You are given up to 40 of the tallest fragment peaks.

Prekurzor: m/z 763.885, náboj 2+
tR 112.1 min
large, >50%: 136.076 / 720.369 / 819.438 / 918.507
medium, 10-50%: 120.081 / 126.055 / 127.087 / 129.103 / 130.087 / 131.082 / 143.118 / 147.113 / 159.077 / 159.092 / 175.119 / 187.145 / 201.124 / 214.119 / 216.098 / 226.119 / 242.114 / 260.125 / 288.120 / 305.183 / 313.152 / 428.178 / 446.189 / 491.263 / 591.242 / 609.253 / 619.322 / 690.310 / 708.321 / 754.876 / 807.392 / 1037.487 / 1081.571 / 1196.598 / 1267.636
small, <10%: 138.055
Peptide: TGTADYVVTGAWSAK (secure)
Molecular formula: C68H103N17O23
Calculated monoisotopic mass: 1525.7413 Da
Protein match: Phosphoserine aminotransferase (692964, Q2F5M8)
Residues: 91-105
Protein's organism: Bombyx mori
Assigned peaks: y1 147.11, y3 305.18, y4 491.26, y6 619.32, y7 720.37, y8 819.44, y9 918.51, y10 1081.57, y11 1196.60, y12 1267.64, b2 159.08, b3 260.13, b5 446.19, b6 609.25, b7 708.32, b8 807.39, y1-H2O 129.10, y1-NH3 130.09, y2-NH3 201.12, b3-H2O 242.11, b4-H2O 313.15, b5-H2O 428.18, b6-H2O 591.24, b7-H2O 690.31, a2 131.08, precursor-H2O++ 754.88, int(TAD) 288.12, imm Y 136.08, imm W 159.09

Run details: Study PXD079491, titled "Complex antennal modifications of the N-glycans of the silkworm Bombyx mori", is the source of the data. The sample was prepared from Bombyx mori. Recorded for this sample: extract: HILIC glycopeptide enrichment, trypsin in-solution digest. Protease used: trypsin. Run on Q Exactive HF, fragmented with HCD.